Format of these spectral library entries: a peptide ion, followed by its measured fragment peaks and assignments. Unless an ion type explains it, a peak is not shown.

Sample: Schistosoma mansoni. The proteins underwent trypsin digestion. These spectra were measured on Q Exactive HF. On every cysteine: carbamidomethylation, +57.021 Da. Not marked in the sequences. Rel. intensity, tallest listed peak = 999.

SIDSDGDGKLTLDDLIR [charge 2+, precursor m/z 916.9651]
173.128	554	a2
175.118	320	y1
186.123	65	internal-GK
201.122	206	b2
215.137	58	internal-LT
316.149	110	b3
401.287	122	y3
516.313	211	y4
631.342	96	y5
744.427	162	y6
845.468	545	y7
958.553	999	y8
1143.673	489	y10
1315.711	195	y12
Confidence in the match: almost certain, 99%

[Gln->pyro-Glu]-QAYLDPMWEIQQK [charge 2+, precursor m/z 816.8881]
129.102	193	y1-H2O
130.086	78	y1-NH3
136.075	999	Imm-Y
275.171	142	y2
346.139	184	b3
385.219	136	y3-H2O
386.202	159	y3-NH3
392.181	343	internal-YLD
516.311	198	y4
544.221	213	internal-PMWE
645.356	319	y5
831.433	250	y6
1059.526	498	y8
Confidence in the match: almost certain, 99%

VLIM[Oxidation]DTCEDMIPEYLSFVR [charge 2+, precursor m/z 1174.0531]
175.119	24	y1
185.165	33	a2
213.159	72	b2
261.126	15	internal-IM[Oxidation]
263.069	11	internal-M[Oxidation]D
326.243	37	b3
364.116	11	internal-M[Oxidation]DT
376.153	41	internal-IM[Oxidation]D
390.167	11	internal-PEY
421.257	11	y3
473.280	10	b4
477.197	11	internal-IM[Oxidation]DT
508.288	46	y4
621.374	15	y5
784.432	69	y6
1010.528	999	y8
1093.453	21	b9
1123.611	164	y9
1254.652	110	y10
1369.681	146	y11
1498.722	113	y12
1658.747	65	y13
1659.759	76	y13 isotope
1759.800	48	y14
1760.792	62	y14 isotope
1957.851	52	y16-CH4SO
Confidence in the match: almost certain, 99%

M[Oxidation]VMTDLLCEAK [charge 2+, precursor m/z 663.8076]
102.055	40	Imm-E
104.053	104	Imm-M
130.086	31	y1-NH3
133.042	66	Imm-C(cam)
147.113	104	y1
183.112	115	b2-CH4SO
200.139	44	y2-H2O
201.123	76	y2-NH3
217.081	27	internal-TD
218.149	145	y2
219.116	999	a2
246.127	39	internal-LC-CO
247.111	336	b2
274.121	29	internal-LC
314.153	81	b3-CH4SO
329.182	57	y3-H2O
330.165	54	y3-NH3
347.191	38	y3
348.122	77	internal-MTD
361.117	77	internal-CEA
378.151	181	b3
387.205	27	internal-LLC
461.206	37	internal-MTDL
507.221	293	y4
620.306	278	y5
733.391	228	y6
848.416	215	y7
949.462	450	y8
1080.503	880	y9
1179.573	98	y10
Confidence in the match: almost certain, 99%